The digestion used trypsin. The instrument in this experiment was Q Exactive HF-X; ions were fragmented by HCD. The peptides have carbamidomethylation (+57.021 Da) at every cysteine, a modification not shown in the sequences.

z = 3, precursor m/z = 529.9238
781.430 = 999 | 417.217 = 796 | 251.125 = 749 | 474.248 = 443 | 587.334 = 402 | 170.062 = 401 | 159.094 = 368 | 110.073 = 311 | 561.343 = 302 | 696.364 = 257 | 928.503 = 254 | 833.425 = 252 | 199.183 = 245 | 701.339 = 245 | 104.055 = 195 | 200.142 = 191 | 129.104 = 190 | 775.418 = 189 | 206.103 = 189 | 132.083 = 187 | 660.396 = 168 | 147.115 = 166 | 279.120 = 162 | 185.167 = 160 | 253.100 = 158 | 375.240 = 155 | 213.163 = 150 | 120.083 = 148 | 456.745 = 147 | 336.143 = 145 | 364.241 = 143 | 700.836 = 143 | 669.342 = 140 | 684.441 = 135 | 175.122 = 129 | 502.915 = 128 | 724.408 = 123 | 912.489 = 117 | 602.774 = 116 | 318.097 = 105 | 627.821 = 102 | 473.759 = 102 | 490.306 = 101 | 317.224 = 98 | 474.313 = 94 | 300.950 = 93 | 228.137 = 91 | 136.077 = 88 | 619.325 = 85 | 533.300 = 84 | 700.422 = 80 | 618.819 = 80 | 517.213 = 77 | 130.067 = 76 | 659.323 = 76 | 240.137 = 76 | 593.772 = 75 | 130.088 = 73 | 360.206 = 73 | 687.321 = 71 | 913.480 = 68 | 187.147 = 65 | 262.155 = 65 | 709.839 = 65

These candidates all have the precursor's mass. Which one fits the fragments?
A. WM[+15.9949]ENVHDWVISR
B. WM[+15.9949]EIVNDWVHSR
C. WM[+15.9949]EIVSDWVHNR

WM[+15.9949]ENVHDWVISR, labeled A. Matched b and y ions per candidate: 8 for A, 4 for B and 3 for C.

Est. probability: 0.99
Annotation: 104.055 = imm M, 110.073 = imm H, 159.094 = imm W, 175.122 = y1, 262.155 = y2, 375.240 = y3, 456.745 = y7++, 474.313 = y4, 618.819 = y10-H2O++, 619.325 = y10-H2O++ isotope, 627.821 = y10++, 660.396 = y5, 669.342 = y11-CH4SO++, 701.339 = y11++, 775.418 = y6, 912.489 = y7
Probably co-isolated: EKMDETRNEALTILNNAR/4 at m/z 530.28, with 360.206 = y3, 474.248 = y4, 587.334 = y5, 700.422 = y6